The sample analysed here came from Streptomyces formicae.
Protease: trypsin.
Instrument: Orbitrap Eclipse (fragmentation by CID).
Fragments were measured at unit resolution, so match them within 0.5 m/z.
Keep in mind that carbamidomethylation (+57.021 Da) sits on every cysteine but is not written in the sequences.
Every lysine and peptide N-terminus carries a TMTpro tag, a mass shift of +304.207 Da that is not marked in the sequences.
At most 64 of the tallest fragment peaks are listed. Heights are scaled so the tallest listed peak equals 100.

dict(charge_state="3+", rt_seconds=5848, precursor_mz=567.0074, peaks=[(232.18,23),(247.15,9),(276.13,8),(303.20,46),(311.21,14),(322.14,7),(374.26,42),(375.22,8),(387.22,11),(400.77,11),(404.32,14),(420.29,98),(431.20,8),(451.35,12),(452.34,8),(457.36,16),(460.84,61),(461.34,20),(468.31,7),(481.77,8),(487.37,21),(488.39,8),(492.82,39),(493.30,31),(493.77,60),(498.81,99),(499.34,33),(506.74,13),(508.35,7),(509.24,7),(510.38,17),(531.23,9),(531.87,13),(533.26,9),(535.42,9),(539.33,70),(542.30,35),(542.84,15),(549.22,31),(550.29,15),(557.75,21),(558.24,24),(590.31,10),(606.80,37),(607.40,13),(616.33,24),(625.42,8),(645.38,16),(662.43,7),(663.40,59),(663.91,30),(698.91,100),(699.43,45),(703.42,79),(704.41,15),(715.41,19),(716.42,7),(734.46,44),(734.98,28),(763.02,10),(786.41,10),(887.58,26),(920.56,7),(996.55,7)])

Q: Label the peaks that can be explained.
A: 232.18 -> y2, 303.20 -> y3, 374.26 -> y4, 487.37 -> y5, 616.33 -> y6, 715.41 -> y7, 786.41 -> y8, 996.55 -> y10, 498.81 -> y10(2+), 533.26 -> b2, 590.31 -> b3, 703.42 -> b4, 492.82 -> b7(2+), 542.30 -> b8(2+), 606.80 -> b9(2+), 663.40 -> b10(2+), 698.91 -> b11(2+), 734.46 -> b12(2+), 763.02 -> b13(2+), 375.22 -> y4+i, 488.39 -> y5+i, 704.41 -> b4+i, 716.42 -> y7+i

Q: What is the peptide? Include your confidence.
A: LDGIPLAVELAAGR
How sure: 99%
Lower-ranked matches: n/a

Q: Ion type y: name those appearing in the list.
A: y2, y3, y4, y5, y6, y7, y8 and y10.

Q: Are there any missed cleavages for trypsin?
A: No.

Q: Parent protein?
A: ATPase (KY5_1286, A0A291Q4A4), residues 196 to 209.

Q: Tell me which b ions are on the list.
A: b2, b3, b4, b7, b8, b9, b10, b11, b12 and b13.